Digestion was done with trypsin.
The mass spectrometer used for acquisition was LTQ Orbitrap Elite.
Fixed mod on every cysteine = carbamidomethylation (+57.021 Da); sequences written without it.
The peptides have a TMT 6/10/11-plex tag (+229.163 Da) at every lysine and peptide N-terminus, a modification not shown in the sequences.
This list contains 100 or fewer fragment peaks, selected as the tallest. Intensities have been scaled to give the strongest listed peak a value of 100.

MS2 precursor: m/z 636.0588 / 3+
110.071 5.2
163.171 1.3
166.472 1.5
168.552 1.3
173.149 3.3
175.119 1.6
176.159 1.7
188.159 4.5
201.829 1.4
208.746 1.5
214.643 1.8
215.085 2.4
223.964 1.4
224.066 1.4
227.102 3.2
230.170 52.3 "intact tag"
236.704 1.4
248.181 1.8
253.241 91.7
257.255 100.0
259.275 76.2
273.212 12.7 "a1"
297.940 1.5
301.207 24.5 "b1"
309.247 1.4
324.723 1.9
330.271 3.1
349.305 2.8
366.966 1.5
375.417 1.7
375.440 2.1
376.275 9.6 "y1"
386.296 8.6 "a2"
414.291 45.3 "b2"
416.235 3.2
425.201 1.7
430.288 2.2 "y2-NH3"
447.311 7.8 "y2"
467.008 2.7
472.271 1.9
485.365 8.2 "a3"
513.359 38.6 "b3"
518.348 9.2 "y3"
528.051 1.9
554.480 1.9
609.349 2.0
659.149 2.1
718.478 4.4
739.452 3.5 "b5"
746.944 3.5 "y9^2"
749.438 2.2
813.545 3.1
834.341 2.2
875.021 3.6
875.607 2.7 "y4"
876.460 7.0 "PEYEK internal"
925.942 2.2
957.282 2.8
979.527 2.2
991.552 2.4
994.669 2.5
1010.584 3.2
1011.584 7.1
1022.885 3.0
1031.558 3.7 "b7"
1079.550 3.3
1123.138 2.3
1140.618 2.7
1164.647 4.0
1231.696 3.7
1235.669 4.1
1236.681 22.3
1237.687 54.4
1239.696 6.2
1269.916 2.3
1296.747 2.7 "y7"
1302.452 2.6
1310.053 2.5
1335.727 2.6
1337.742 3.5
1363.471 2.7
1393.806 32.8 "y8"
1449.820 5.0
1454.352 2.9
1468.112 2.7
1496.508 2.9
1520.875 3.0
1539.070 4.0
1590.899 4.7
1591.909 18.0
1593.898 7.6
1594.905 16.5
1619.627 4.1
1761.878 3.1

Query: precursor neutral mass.
It is 1905.155 Da, since (m/z − 1.00728) × 3 gives that value.

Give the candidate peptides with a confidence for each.
ALVPEYEKAAK, 99%

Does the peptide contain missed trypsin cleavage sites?
1 left uncut: after K8.